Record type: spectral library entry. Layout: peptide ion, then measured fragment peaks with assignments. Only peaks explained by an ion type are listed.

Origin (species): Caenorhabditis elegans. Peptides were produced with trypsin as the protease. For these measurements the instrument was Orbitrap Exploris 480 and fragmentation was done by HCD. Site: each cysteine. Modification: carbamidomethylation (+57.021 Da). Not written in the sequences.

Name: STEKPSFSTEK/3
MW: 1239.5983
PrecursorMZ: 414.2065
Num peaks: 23
120.080 29 Imm-F
129.102 100 y1-H2O
130.086 9 y1-NH3
147.112 16 y1
161.091 30 a2
171.076 8 b2-H2O
189.086 18 b2
258.143 11 y2-H2O
276.155 5 y2
377.200 6 y3
398.195 15 y7²⁺
408.205 7 prec-H2O³⁺
462.242 12 y8²⁺
464.231 28 y4
517.760 7 y9-H2O²⁺
518.263 7 y9-H2O²⁺ isotope
577.285 10 y10²⁺
611.302 8 y5
630.303 6 b6
698.334 10 y6
777.374 10 b7
795.386 73 y7
923.480 4 y8
How sure: 99%

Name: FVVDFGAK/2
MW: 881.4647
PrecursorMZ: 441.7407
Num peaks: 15
120.080 100 Imm-F
129.102 7 y1-H2O
130.086 3 y1-NH3
147.112 6 y1
201.123 3 y2-NH3
218.149 5 y2
219.148 48 a2
247.143 8 b2
275.170 4 y3
320.120 3 DFG internal
391.157 5 DFGA internal
422.238 23 y4
537.263 13 y5
636.332 47 y6
735.394 15 y7
How sure: 99%

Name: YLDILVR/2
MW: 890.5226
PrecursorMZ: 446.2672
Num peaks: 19
136.075 100 Imm-Y
158.092 3 y1-NH3
175.118 18 y1
199.179 6 IL-CO internal
201.122 3 LD-CO internal
227.175 2 IL internal
229.118 4 LD internal
249.159 59 a2
257.159 4 y2-NH3
274.186 4 y2
277.154 7 b2
342.199 4 LDI internal
370.245 3 y3-NH3
387.269 13 y3
392.180 6 b3
500.353 22 y4
598.357 3 y5-NH3
615.379 88 y5
728.462 25 y6
How sure: 99%